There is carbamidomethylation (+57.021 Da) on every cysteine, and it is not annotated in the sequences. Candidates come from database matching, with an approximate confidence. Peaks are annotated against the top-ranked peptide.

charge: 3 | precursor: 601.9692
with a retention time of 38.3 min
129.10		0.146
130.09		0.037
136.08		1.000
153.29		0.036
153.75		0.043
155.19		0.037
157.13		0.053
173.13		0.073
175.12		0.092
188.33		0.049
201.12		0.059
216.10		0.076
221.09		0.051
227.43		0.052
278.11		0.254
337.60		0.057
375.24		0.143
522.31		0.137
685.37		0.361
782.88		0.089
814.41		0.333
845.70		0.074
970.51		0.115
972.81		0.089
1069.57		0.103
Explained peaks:
175.12	y1 +R
375.24	y3 +LS
522.31	y4 +F
685.37	y5 +Y
814.41	y6 +E
278.11	b3 +GGY
173.13	int LS-CO
201.12	int LS
216.10	int SQ
221.09	int GY
136.08	immonium Y
Likeliest peptide: GGYIVESQGVEYFLSR [90%]
Theoretical neutral mass: 1802.8839 Da
Cleavages seen: 6 of 15
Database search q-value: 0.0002
Source protein: Small ribosomal subunit protein bS1 (rpsA, P56008)
Observed mass: 1802.886 Da
Order not shown by the fragments: G1-Y3, I4-V10, L14-S15

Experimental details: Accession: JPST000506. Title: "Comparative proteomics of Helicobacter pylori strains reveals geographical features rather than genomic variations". Sample conditions: organism: Helicobacter pylori. The peptides come from proteins digested with trypsin.